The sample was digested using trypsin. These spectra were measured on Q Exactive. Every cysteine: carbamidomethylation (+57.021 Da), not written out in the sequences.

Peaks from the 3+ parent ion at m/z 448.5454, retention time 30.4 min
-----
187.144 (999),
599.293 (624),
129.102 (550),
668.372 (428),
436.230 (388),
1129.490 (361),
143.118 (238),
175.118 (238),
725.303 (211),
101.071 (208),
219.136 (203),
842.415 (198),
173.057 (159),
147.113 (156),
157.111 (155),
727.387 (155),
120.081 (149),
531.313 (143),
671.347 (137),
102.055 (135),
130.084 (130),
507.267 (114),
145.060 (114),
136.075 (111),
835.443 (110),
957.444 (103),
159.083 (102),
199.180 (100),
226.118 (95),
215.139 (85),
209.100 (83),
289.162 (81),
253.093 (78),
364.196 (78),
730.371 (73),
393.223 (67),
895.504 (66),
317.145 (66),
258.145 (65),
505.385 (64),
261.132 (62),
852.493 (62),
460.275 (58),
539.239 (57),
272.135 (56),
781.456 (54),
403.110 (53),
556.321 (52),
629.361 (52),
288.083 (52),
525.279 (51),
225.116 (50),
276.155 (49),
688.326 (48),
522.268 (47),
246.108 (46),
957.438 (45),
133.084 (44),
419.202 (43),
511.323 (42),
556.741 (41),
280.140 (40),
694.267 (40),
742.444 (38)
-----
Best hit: TIGDDDKYFNR [near certain, 99%]
Elemental formula: C58H86N16O21
Monoisotopic mass: 1342.6153 Da
Precursor mass error: -0.7 ppm
Intensity explained: 46%
Cleavages seen: 8 of 10
Protein match: Gamma-tubulin complex component (LOC112291931, A0A2K1JIM5)
Measured neutral mass: 1342.614 Da
Stretches of unproven order: T1-I2, G3-D4
Fragment ions:
-----
187.144 (999) <a2>,
599.293 (624) <y4>,
129.102 (550) <unknown>,
668.372 (428) <unknown>,
436.230 (388) <y3>,
1129.490 (361) <y9>,
143.118 (238) <unknown>,
175.118 (238) <y1>,
725.303 (211) <unknown>,
101.071 (208) <unknown>,
219.136 (203) <unknown>,
842.415 (198) <y6>,
173.057 (159) <GD internal>,
147.113 (156) <unknown>,
157.111 (155) <unknown>,
727.387 (155) <y5>,
120.081 (149) <imm F>,
531.313 (143) <unknown>,
671.347 (137) <unknown>,
102.055 (135) <unknown>,
130.084 (130) <unknown>,
507.267 (114) <unknown>,
145.060 (114) <GD-CO internal>,
136.075 (111) <imm Y>,
835.443 (110) <unknown>,
957.444 (103) <y7>,
159.083 (102) <unknown>,
199.180 (100) <unknown>,
226.118 (95) <unknown>,
215.139 (85) <b2>,
209.100 (83) <unknown>,
289.162 (81) <y2>,
253.093 (78) <unknown>,
364.196 (78) <y5++>,
730.371 (73) <unknown>,
393.223 (67) <unknown>,
895.504 (66) <unknown>,
317.145 (66) <unknown>,
258.145 (65) <unknown>,
505.385 (64) <unknown>,
261.132 (62) <unknown>,
852.493 (62) <unknown>,
460.275 (58) <unknown>,
539.239 (57) <unknown>,
272.135 (56) <y2-NH3>,
781.456 (54) <unknown>,
403.110 (53) <GDDD internal>,
556.321 (52) <unknown>,
629.361 (52) <unknown>,
288.083 (52) <GDD internal>,
525.279 (51) <unknown>,
225.116 (50) <unknown>,
276.155 (49) <unknown>,
688.326 (48) <unknown>,
522.268 (47) <unknown>,
246.108 (46) <unknown>,
957.438 (45) <unknown>,
133.084 (44) <unknown>,
419.202 (43) <y3-NH3>,
511.323 (42) <unknown>,
556.741 (41) <y9-NH3++>,
280.140 (40) <unknown>,
694.267 (40) <unknown>,
742.444 (38) <unknown>
-----